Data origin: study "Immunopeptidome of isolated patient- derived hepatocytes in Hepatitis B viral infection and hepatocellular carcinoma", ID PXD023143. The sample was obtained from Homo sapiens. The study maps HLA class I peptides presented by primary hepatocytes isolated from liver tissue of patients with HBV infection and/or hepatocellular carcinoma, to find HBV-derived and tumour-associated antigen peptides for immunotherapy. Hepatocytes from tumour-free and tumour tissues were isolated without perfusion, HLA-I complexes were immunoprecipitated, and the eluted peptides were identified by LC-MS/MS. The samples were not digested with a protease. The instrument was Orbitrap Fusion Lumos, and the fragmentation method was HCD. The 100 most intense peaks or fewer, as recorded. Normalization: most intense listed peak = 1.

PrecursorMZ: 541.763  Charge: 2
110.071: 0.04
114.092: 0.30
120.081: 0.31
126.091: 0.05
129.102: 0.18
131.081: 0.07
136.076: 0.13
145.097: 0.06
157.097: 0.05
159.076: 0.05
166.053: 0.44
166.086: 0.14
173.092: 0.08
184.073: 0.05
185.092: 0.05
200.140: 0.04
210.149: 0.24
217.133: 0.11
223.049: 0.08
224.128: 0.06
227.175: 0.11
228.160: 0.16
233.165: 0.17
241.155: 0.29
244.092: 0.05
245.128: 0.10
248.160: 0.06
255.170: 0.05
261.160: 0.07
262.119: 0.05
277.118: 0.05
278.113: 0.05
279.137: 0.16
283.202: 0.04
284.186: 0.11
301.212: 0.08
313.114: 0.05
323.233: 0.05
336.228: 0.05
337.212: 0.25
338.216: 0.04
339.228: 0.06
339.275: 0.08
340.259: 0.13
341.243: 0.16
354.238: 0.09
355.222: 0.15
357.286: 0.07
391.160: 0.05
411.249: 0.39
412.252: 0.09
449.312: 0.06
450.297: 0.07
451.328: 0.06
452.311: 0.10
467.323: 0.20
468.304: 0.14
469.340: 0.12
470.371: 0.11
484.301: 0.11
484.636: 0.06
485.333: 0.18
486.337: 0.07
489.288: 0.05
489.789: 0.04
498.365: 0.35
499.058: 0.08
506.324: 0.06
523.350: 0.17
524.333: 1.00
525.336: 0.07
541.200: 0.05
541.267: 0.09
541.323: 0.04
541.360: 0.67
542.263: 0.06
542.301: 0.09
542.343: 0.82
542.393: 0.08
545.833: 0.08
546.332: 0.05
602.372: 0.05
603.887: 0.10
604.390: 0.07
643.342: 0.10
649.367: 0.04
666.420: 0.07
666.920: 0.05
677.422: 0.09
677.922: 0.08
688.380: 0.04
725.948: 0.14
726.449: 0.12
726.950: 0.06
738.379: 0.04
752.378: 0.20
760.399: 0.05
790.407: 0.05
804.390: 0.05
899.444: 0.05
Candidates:
1. IFNESVNIM[Oxidation] (prob. 90%)
PTMs: oxidation on M9
Formula: C47H75N11O16S
Share of listed intensity explained: 10%
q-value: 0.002
Order not fixed by the main ion series: I1-F2, N3-N7
Annotated peaks:
| m/z | ion |
|---|---|
| 120.081 | imm(F) |
| 166.053 | y1 |
| 233.165 | a2 |
| 261.160 | b2 |
| 279.137 | y2 |
| 804.390 | b7 |